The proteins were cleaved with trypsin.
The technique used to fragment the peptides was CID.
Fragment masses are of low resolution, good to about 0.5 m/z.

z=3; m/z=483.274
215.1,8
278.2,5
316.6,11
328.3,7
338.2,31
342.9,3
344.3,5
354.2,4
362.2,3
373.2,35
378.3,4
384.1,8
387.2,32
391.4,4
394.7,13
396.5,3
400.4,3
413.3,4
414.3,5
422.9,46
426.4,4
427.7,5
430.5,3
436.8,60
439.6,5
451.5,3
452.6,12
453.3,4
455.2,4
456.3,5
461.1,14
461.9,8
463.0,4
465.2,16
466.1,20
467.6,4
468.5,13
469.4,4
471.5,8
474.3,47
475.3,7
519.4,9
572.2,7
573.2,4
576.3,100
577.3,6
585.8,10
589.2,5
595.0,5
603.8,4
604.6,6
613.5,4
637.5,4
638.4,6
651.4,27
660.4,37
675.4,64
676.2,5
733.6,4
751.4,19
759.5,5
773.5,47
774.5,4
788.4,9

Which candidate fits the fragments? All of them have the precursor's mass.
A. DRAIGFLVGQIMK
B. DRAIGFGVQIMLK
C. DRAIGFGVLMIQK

DRAIGFLVGQIMK, option A. Matched b and y ion counts: 19 for A, 11 for B and 11 for C.

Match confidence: very high, 99%
Matched peaks:
278.2,y2
338.2,y6^2
373.2,y3-H2O
387.2,b7^2
391.4,y3
394.7,y7^2
436.8,b8^2
456.3,b4
465.2,b9^2
468.5,y8^2
519.4,y4
576.3,y5
577.3,y5 iso1
585.8,b11^2
651.4,b12^2
660.4,b6
675.4,y6
676.2,y6 iso1
773.5,b7
774.5,b7 iso1
788.4,y7